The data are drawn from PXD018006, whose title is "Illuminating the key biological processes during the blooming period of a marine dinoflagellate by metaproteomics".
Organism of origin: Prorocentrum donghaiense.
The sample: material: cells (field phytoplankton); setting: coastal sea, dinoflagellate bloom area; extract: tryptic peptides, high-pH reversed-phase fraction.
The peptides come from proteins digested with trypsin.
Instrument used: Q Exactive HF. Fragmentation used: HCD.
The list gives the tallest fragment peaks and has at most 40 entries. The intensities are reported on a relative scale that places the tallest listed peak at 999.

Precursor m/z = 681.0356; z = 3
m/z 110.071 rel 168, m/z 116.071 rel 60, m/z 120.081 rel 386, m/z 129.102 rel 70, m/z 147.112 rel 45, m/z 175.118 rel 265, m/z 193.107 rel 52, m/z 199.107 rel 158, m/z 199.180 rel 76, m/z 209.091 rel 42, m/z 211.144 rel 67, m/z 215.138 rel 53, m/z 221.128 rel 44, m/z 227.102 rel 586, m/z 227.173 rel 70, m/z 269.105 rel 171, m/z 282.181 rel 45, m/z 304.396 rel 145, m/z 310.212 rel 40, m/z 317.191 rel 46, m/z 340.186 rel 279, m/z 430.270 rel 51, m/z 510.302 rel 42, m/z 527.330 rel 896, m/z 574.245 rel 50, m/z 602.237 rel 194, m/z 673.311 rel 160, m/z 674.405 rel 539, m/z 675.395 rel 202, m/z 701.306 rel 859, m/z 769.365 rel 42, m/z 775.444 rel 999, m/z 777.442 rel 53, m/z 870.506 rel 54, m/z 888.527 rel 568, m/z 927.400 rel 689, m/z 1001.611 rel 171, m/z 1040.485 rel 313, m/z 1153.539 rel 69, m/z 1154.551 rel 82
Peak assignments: Imm-H 110.07; Imm-F 120.08; y1 175.12; internal PE-CO 199.11; internal LL-CO 199.18; internal PE-H2O 209.09; internal PL 211.14; internal LT 215.14; internal PE 227.10; internal LL 227.17; b2 269.11; internal PLA 282.18; y3 317.19; internal PEL 340.19; y5-NH3 510.30; y5 527.33; a5 574.25; b5 602.24; a6 673.31; b6 701.31; y7 775.44; y8 888.53; b8 927.40; y9 1001.61; b9 1040.49
Suggested sequence: HMEGFVPELLLTFPLAAR - 0.99
Elemental formula: C96H149N23O24S
Theoretical neutral mass: 2040.0867 Da
Mass error: -0.8 ppm
Share of listed intensity explained: 83%
Backbone bonds with an ion: 10 of 17
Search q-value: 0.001
From protein: GOLD domain-containing protein (PCOR1329_LOCUS61461, A0ABN9VWJ3)